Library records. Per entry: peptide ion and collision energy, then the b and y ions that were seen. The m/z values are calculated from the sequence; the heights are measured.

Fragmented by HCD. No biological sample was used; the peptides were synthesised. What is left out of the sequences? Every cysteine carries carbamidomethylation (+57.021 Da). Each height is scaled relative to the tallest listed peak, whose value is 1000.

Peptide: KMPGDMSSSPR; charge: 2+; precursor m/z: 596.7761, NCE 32
(175.12 25) (y1)
(260.14 111) (b2)
(272.17 22) (y2)
(359.20 15) (y3)
(446.24 35) (y4)
(467.21 704) (y9++)
(529.24 6) (b5)
(532.73 78) (y10++)
(533.27 89) (y5)
(664.31 146) (y6)
(779.34 58) (y7)
(836.36 169) (y8)
(933.41 1000) (y9)
(1064.45 98) (y10)

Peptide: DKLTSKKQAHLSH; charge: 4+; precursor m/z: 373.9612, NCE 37
(156.08 1000) (y1)
(243.11 254) (y2)
(244.13 51) (b2)
(247.13 66) (y4++)
(356.19 144) (y3)
(357.21 32) (b3)
(379.54 23) (y10+++)
(410.72 38) (y7++)
(493.25 68) (y4)
(518.29 48) (y9++)
(564.29 60) (y5)
(568.81 47) (y10++)
(692.35 34) (y6)
(820.44 62) (y7)

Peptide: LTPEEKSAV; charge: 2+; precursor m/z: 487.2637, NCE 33
(118.09 50) (y1)
(189.12 25) (y2)
(215.14 178) (b2)
(276.16 5) (y3)
(380.20 1000) (y7++)
(404.25 63) (y4)
(430.72 29) (y8++)
(533.29 155) (y5)
(662.34 142) (y6)
(759.39 289) (y7)
(860.44 11) (y8)

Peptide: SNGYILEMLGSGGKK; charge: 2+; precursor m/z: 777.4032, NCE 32
(147.11 64) (y1)
(202.08 86) (b2)
(259.10 193) (b3)
(389.25 46) (y4)
(422.17 127) (b4)
(476.28 35) (y5)
(510.28 15) (y10++)
(533.30 181) (y6)
(535.25 43) (b5)
(566.82 16) (y11++)
(646.39 103) (y7)
(648.36 32) (y12++)
(676.87 57) (y13++)
(733.89 12) (y14++)
(777.43 1000) (y8)
(906.47 286) (y9)
(1019.56 518) (y10)
(1132.64 268) (y11)
(1295.70 39) (y12)
(1352.72 61) (y13)

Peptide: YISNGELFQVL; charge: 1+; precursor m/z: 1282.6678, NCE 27
(277.15 137) (b2)
(359.23 134) (y3)
(364.19 88) (b3)
(478.23 118) (b4)
(506.30 125) (y4)
(535.25 162) (b5)
(619.38 120) (y5)
(664.29 925) (b6)
(777.38 798) (b7)
(919.49 53) (y8)
(924.45 717) (b8)
(1006.52 203) (y9)
(1052.50 1000) (b9)
(1151.57 901) (b10)

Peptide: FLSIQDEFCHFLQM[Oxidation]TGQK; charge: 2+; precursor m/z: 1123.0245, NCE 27
(147.11 41) (y1)
(261.16 199) (b2)
(275.17 65) (y2)
(332.19 285) (y3)
(348.19 359) (b3)
(433.24 340) (y4)
(580.28 298) (y5)
(589.33 47) (b5)
(704.36 130) (b6)
(706.83 53) (y11++)
(708.33 398) (y6)
(821.42 275) (y7)
(828.86 121) (y13++)
(833.39 73) (b13++)
(833.40 73) (b7)
(892.89 318) (y14++)
(949.43 348) (y15++)
(968.49 290) (y8)
(980.47 44) (b8)
(992.95 1000) (y16++)
(1049.49 124) (y17++)
(1049.97 180) (b17++)
(1105.55 562) (y9)
(1265.58 337) (y10)
(1277.56 188) (b10)
(1412.64 273) (y11)
(1424.63 258) (b11)
(1537.71 377) (b12)
(1541.69 267) (y12)
(1656.71 263) (y13)
(1665.77 317) (b13)
(1784.77 149) (y14)
(1812.81 50) (b14)

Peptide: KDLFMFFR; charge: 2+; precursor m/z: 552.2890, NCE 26
(175.12 71) (y1)
(244.13 160) (b2)
(322.19 56) (y2)
(357.21 125) (b3)
(469.26 143) (y3)
(504.28 57) (b4)
(600.30 347) (y4)
(635.32 41) (b5)
(747.36 459) (y5)
(782.39 24) (b6)
(860.45 568) (y6)
(929.46 21) (b7)
(975.48 1000) (y7)

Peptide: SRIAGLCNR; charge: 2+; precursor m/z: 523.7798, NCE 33
(175.12 603) (y1)
(244.14 301) (b2)
(289.16 83) (y2)
(428.26 113) (b4)
(449.19 121) (y3)
(480.26 60) (y8++)
(485.28 123) (b5)
(562.28 112) (y4)
(598.37 419) (b6)
(619.30 643) (y5)
(690.34 1000) (y6)
(758.40 181) (b7)
(803.42 901) (y7)
(872.44 294) (b8)

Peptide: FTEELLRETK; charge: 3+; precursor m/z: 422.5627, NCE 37
(147.11 625) (y1)
(248.16 673) (y2)
(249.12 145) (b2)
(267.16 16) (y4++)
(323.70 77) (y5++)
(377.20 96) (y3)
(380.24 203) (y6++)
(444.76 149) (y7++)
(509.28 121) (y8++)
(533.30 488) (y4)
(559.81 101) (y9++)
(646.39 899) (y5)
(759.47 940) (y6)
(888.51 1000) (y7)
(1017.56 134) (y8)

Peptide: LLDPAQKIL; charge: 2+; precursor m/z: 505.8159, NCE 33
(132.10 205) (y1)
(227.18 756) (b2)
(245.19 80) (y2)
(335.22 524) (y6++)
(342.20 489) (b3)
(373.28 312) (y3)
(383.73 19) (b7++)
(392.73 63) (y7++)
(439.26 11) (b4)
(440.27 16) (b8++)
(501.34 152) (y4)
(572.38 140) (y5)
(638.35 151) (b6)
(669.43 1000) (y6)
(766.45 222) (b7)
(784.46 401) (y7)
(879.53 62) (b8)
(897.54 79) (y8)

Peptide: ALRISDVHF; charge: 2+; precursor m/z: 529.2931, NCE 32
(166.09 434) (y1)
(185.13 16) (b2)
(303.15 251) (y2)
(341.23 19) (b3)
(402.21 150) (y3)
(446.75 147) (b8++)
(604.27 29) (y5)
(656.37 1000) (b6)
(717.36 18) (y6)
(755.44 722) (b7)

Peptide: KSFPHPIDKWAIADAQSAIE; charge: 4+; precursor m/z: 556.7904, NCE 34
(148.06 1000) (y1)
(216.13 14) (b2)
(261.14 230) (y2)
(363.20 11) (b3)
(404.23 16) (b7++)
(460.26 15) (b4)
(497.94 20) (b13+++)
(536.28 91) (b14+++)
(559.96 120) (b15+++)
(597.31 133) (b5)
(602.65 54) (b16+++)
(618.83 17) (b10++)
(621.32 16) (y17+++)
(631.66 28) (b17+++)
(654.35 39) (b11++)
(710.89 35) (b12++)
(746.41 55) (b13++)
(803.92 50) (b14++)
(839.44 87) (b15++)
(903.47 41) (b16++)
(922.48 19) (b8)
(946.99 18) (b17++)
(982.50 18) (b18++)

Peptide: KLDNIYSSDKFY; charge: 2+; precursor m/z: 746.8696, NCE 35
(182.08 557) (y1)
(242.19 319) (b2)
(329.15 1000) (y2)
(357.21 735) (b3)
(457.24 407) (y3)
(471.26 221) (b4)
(572.27 102) (y4)
(582.80 20) (b10++)
(584.34 753) (b5)
(656.33 298) (b11++)
(659.30 119) (y5)
(746.34 211) (y6)
(747.40 525) (b6)
(834.44 216) (b7)
(909.40 221) (y7)
(921.47 160) (b8)
(1022.48 46) (y8)
(1036.49 838) (b9)
(1136.53 57) (y9)
(1164.59 275) (b10)
(1251.55 75) (y10)
(1364.64 34) (y11)

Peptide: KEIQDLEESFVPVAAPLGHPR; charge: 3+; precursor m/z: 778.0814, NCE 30
(175.12 64) (y1)
(272.17 65) (y2)
(338.70 116) (y6++)
(371.23 22) (b3)
(374.22 21) (y7++)
(409.74 23) (y8++)
(466.25 49) (y4)
(493.25 20) (b8++)
(507.80 494) (y10++)
(536.76 75) (b9++)
(557.33 36) (y11++)
(614.31 30) (b5)
(659.83 29) (b11++)
(676.39 631) (y6)
(727.40 70) (b6)
(747.43 233) (y7)
(818.46 384) (y8)
(856.44 88) (b7)
(917.53 90) (y9)
(985.48 105) (b8)
(1014.58 1000) (y10)
(1072.52 153) (b9)
(1219.58 272) (b10)
(1318.65 317) (b11)